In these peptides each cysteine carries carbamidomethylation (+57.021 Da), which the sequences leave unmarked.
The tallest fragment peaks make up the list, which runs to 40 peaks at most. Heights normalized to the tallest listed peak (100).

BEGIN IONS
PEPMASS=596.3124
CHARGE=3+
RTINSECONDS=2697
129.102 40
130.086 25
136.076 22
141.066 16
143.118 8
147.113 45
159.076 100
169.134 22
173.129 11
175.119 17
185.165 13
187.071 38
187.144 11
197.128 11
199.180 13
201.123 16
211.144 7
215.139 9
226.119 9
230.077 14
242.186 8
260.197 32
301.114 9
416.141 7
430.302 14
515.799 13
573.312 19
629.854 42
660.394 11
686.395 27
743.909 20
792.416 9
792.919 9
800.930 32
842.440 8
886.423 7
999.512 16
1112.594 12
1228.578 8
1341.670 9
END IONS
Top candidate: DANDLLDRVDTEGLLK (confidence 99%)
Chemical formula: C75H127N21O29 | Error: +2.5 ppm | Share of listed intensity explained: 70% | Backbone bonds with an ion: 12 of 15 | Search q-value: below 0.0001 | Species: Aliivibrio salmonicida | Measured neutral mass: 1785.915 Da
Peak identities: {"129.102": "y1-H2O", "130.086": "y1-NH3", "147.113": "y1", "159.076": "a2", "187.071": "b2", "187.144": "y3²⁺", "230.077": "internal ND", "242.186": "y2-H2O", "260.197": "y2", "301.114": "b3", "416.141": "b4", "430.302": "y4", "515.799": "y9²⁺", "573.312": "y10²⁺", "629.854": "y11²⁺", "660.394": "y6", "686.395": "y12²⁺", "743.909": "y13²⁺", "792.416": "y14-NH3²⁺", "792.919": "y14-NH3²⁺ isotope", "800.930": "y14²⁺", "1228.578": "b11"}

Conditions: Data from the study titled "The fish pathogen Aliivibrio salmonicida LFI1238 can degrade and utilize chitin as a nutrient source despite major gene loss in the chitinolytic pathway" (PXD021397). This one is from Aliivibrio salmonicida LFI1238. Experimental condition: strain: LFI1238; medium: minimal medium with 1% beta-chitin as sole carbon source; time: mid-exponential phase. The protease used was trypsin. Recorded with HCD fragmentation (instrument: Q Exactive).